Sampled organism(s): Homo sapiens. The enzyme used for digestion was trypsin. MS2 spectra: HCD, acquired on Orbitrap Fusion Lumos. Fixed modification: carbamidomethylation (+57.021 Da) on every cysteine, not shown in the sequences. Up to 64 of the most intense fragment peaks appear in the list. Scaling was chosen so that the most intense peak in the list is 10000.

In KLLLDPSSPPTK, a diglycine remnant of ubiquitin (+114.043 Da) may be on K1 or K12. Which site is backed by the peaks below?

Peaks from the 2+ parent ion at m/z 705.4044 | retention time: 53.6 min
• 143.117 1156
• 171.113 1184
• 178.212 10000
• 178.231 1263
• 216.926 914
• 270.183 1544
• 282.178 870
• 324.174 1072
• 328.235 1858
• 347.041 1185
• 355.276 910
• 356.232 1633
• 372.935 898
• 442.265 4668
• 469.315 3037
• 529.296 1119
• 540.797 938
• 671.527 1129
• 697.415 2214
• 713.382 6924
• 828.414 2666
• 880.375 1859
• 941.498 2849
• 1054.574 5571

It is on K1, making the peptide K[GG]LLLDPSSPPTK. The evidence from y4 at 442.265, y7 at 713.382 and y10 at 1054.574 fits K1 and not K12.

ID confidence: 99%
Ion assignments:
a2: 328.235
b2: 356.232
y4: 442.265
b3: 469.315
y5: 529.296
b5: 697.415
y7: 713.382
y8: 828.414
y9: 941.498
y10: 1054.574